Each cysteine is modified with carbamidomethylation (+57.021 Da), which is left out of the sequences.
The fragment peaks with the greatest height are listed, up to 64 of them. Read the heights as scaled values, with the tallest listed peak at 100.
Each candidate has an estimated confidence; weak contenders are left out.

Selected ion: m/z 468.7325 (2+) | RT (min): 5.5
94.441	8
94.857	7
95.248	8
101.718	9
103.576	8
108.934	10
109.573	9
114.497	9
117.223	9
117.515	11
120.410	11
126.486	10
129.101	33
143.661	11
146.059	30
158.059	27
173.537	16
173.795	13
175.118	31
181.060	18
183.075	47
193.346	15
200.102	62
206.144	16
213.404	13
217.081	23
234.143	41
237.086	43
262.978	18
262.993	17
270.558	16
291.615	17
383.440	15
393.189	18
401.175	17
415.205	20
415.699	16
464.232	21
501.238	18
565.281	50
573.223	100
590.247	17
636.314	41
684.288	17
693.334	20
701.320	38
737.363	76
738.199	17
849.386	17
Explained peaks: 234.14: y2 +SK; 464.23: y4 +TE; 565.28: y5 +T; 636.31: y6 +A; 737.36: y7 +T; 200.10: b2 +AQ; 129.10: y1-H2O; 183.08: b2-NH3
Proposed sequence: AQTATTESK - high
Modified residues: none; Molecular formula: C37H65N11O17; Mass error: -5.9 ppm; Cleavages seen: 5 of 8

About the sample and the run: Peptides were generated by digestion with trypsin. Instrument and fragmentation method: Orbitrap Fusion Lumos, HCD.